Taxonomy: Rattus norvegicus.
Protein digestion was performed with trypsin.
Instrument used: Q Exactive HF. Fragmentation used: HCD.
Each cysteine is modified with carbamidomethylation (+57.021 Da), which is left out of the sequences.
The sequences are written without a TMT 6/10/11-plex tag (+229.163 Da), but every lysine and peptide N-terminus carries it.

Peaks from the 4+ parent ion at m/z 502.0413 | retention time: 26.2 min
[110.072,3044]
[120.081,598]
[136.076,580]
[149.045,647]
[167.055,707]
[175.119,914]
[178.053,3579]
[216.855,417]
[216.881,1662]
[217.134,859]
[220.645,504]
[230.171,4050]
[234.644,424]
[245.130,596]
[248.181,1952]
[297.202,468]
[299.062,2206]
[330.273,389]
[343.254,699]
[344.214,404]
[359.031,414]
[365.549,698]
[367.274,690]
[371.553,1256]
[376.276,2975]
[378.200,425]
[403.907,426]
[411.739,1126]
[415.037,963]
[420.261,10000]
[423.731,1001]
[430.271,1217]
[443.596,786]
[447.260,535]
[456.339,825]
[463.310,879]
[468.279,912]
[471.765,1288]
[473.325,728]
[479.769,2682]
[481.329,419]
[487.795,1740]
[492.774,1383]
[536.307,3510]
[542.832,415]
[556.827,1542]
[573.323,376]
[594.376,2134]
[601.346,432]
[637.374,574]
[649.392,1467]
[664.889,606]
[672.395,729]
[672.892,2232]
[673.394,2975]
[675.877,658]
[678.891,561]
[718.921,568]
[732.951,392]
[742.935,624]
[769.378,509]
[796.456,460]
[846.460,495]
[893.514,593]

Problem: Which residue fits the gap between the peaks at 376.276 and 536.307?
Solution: The residue mass of cysteine (C) with carbamidomethylation is 160.031, which matches the gap of 160.031.

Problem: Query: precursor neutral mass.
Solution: 2004.136 Da, calculated as (m/z − 1.00728) × 4.

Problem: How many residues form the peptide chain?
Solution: It has 11 residues.

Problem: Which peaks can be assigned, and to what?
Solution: 110.07 imm(H), 120.08 imm(F), 230.17 tag ion, 234.64 b2++, 371.55 b6+++, 376.28 y1, 378.20 b5++, 403.91 b7+++, 447.26 y5++, 468.28 b2, 536.31 y2, 556.83 b6++, 649.39 y3, 678.89 b8++, 718.92 y8++, 796.46 y4, 893.51 y5

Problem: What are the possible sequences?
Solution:
* THTGEKPFICK, strong, 90%

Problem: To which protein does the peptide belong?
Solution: Zinc finger protein OZF (Zfp146, A0A8I6GFW5), residues 121 to 131; number of other genes with the same peptide: 2.

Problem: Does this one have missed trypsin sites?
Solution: No.

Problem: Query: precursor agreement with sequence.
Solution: Against the calculated m/z of 502.0432, the error is -3.7 ppm.